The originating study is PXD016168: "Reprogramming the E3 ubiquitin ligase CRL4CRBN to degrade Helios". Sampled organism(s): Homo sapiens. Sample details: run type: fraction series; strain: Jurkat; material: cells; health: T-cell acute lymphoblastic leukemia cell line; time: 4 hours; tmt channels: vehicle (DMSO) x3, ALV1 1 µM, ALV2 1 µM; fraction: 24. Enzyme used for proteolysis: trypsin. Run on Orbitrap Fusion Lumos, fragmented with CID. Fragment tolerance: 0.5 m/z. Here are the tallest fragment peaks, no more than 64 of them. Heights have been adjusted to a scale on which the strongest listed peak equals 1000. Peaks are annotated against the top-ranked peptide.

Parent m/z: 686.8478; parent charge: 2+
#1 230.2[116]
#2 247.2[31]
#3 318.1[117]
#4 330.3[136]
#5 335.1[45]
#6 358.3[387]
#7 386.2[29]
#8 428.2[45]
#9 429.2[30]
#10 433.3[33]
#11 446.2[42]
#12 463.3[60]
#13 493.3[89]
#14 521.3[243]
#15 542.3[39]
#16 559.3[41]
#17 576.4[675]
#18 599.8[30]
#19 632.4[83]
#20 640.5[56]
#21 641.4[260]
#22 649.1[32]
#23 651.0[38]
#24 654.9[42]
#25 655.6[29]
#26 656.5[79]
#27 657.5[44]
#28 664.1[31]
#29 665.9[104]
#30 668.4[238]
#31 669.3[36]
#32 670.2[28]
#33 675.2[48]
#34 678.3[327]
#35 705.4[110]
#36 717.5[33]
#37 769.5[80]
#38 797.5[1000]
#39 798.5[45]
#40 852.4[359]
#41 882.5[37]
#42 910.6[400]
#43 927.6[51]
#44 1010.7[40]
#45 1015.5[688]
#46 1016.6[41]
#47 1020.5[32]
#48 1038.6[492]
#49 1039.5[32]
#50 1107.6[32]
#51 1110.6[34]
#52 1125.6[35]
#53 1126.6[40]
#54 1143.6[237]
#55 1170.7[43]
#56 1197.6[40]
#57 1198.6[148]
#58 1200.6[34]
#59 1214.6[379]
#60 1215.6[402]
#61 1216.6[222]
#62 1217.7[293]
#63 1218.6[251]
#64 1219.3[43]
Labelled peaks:
mz,ion
335.1,y2 +C[+57.0215]R
463.3,y3 +Q
576.4,y4 +L
705.4,y5 +E
852.4,y6 +F
1015.5,y7 +Y
358.3,b1 +[+229.1629]-Q
521.3,b2 +Y
668.4,b3 +F
797.5,b4 +E
910.6,b5 +L
1038.6,b6 +Q
1198.6,b7 +C[+57.0215]
318.1,y2-NH3
446.2,y3-NH3
559.3,y4-NH3
1020.5,b6-H2O
330.3,a1
493.3,a2
640.5,a3
769.5,a4
882.5,a5
1010.7,a6
1170.7,a7
678.3,precursor-H2O^2+
669.3,b3 isotope
798.5,b4 isotope
1016.6,y7 isotope
1039.5,b6 isotope
Candidate peptides: {"[+229.1629]-QYFELQC[+57.0215]R": "99%"}
Mods: a TMT 6/10/11-plex tag on the N-terminus and carbamidomethylation on C7; Molecular formula: C58[13C]4H94N15[15N]O17S; Calculated mass: 1371.6808 Da; Error: +0.2 ppm; Matched intensity: 65%; Bond coverage: 7 of 7; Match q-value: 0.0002; Protein: Serine/threonine-protein kinase TAO2 (TAOK2, Q9UL54); Residues whose order the peaks leave open: none